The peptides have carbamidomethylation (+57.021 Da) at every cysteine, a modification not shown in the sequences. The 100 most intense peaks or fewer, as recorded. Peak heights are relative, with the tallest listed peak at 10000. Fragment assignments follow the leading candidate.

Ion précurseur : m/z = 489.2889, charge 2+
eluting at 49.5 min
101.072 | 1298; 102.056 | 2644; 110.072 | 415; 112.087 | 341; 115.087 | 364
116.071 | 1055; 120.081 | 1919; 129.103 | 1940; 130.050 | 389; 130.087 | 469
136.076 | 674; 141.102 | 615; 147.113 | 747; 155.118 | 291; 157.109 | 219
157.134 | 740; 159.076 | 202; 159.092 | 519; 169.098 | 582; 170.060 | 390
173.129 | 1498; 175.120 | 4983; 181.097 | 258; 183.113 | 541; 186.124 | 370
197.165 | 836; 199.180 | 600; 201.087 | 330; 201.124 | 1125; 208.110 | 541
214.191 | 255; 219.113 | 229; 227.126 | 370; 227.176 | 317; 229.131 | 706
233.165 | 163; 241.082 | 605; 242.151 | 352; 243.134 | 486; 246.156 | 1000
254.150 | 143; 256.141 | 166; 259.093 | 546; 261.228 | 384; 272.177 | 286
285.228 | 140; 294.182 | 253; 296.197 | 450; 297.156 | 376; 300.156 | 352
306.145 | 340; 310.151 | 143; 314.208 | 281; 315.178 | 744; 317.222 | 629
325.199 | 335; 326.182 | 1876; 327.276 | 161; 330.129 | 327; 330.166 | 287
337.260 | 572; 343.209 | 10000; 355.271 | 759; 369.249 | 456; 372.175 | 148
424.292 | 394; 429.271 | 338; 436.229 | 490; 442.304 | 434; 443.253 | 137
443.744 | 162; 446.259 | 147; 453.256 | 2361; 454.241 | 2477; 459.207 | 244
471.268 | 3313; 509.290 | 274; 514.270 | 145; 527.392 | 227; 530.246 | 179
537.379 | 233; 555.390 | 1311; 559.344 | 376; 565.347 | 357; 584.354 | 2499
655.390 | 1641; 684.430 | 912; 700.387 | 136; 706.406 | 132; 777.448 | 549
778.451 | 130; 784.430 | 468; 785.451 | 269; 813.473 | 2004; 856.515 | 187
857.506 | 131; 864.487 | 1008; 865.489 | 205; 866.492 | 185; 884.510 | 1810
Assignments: 102.056 [Imm-E], 129.103 [y1-H2O+], 120.081 [Imm-F], 173.129 [a2+], 201.124 [b2+], 864.487 [y8+], 147.113 [y1+], 317.222 [y3+], 777.448 [y7+], 183.113 [b2-H2O+], 130.087 [y1-NH3+], 559.344 [y5+], 865.489 [y8+ isotope], 866.492 [y8+ 2nd isotope], 446.259 [y4+], 254.150 [b3-H2O+], 706.406 [y6+], 778.451 [y7+ isotope]
First choice: ISAFLEGIK 0.90
Chemical formula: C46H76N10O13 | Monoisotopic mass: 976.5593 Da | Share of listed intensity explained: 19% | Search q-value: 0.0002 | Stretches of unproven order: G7-I8
Likely co-fragmented peptide: KLLSLEEALQPAR, charge 3, m/z 489.96; its peaks: 175.120 [y1+], 246.156 [y2+], 343.209 [y3+], 355.271 [b3+], 442.304 [b4+], 471.268 [y4+], 555.390 [b5+], 584.354 [y5+], 655.390 [y6+], 684.430 [b6+], 784.430 [y7+], 813.473 [b7+], 884.510 [b8+]

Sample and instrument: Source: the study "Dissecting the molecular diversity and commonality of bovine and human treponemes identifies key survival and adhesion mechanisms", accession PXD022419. Experimental condition: material: cell pellet. Proteolysis: trypsin. These spectra were measured on Q Exactive.